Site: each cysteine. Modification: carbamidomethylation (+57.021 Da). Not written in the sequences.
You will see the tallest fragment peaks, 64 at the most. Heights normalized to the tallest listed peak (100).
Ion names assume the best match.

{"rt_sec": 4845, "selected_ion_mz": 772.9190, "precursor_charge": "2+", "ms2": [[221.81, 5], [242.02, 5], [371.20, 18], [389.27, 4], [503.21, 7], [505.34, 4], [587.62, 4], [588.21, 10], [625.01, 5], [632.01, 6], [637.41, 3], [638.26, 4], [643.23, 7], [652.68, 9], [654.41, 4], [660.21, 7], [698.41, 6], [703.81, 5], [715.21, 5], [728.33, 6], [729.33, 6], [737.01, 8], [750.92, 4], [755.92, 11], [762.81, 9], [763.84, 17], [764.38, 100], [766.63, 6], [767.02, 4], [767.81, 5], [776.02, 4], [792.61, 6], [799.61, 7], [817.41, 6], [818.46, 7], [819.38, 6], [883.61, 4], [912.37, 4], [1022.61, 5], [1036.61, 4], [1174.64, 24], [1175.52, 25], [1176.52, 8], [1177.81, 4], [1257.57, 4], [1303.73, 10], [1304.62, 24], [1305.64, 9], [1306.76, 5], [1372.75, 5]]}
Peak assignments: {"1174.64": "y9", "371.20": "b3", "763.84": "precursor-18^2+", "1303.73": "y10", "588.21": "y9^2+", "652.68": "y10^2+", "503.21": "y4", "817.41": "y6", "728.33": "b6", "242.02": "b2", "1257.57": "b10", "389.27": "y3"}
Interpretation: IKEPMEWQNTIR
How sure: 99%
Mods: none
Chemical formula: C68H109N19O20S
Precursor mass error: +27.0 ppm
Intensity explained: 26%
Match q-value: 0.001
Protein match: Methylene-tetrahydrofolate reductase domain-containing protein (dsmv_3493, S7UJP4)
Protein positions: 198-209
Taxon: Desulfococcus multivorans
Order taken from the database: I1-K2, P4-E6, W7-Q8, I11-R12

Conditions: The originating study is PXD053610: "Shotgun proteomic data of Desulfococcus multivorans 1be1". The origin of the sample is Desulfococcus multivorans DSM 2059. Sample details: strain: 1be1 (DSM 2059); material: cells; extract: whole-cell lysate, tryptic digest (soluble proteins, shotgun). The digesting enzyme was trypsin. The instrument used was Bruker Daltonics amaZon series. Fragment masses are of low resolution, good to about 0.5 m/z.